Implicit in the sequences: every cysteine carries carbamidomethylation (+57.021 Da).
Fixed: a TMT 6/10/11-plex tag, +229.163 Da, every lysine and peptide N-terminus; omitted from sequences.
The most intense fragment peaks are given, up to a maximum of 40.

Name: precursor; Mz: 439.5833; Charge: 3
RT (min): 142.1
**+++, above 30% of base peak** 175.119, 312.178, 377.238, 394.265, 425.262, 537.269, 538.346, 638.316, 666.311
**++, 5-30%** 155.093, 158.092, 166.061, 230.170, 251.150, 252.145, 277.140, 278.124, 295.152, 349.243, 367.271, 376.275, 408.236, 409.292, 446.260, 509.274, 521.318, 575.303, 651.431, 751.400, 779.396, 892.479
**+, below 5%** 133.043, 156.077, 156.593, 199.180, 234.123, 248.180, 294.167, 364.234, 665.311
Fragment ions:
imm(C(cam)) 133.043
y2^2+ 156.593
y1-NH3 158.092
y1 175.119
whole tag 230.170
int(IH) 251.150
y2-H2O 294.167
y2-NH3 295.152
y2 312.178
a1 349.243
int(LIH) 364.234
b1 377.238
y3-NH3 408.236
y3 425.262
a2 509.274
y4-NH3 521.318
b2 537.269
y4 538.346
a3 638.316
y5 651.431
b3 666.311
a4 751.400
b4 779.396
b5 892.479
Rank 1: FCELLIHR - 99%
PTMs: only the fixed ones
Elemental formula: C57[13C]4H98N15[15N]O14S
Monoisotopic mass: 1315.7274 Da
Explained intensity: 82%
Bonds covered: 7 of 7
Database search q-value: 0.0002
From protein: Ankyrin repeat and KH domain-containing protein 1 (ANKHD1, Q8IWZ3)
Taxon: Homo sapiens
Measured neutral mass: 1315.728 Da

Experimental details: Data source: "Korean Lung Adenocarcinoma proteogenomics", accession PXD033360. Taxon: Homo sapiens. Protease: trypsin. Run on Q Exactive, fragmented with HCD.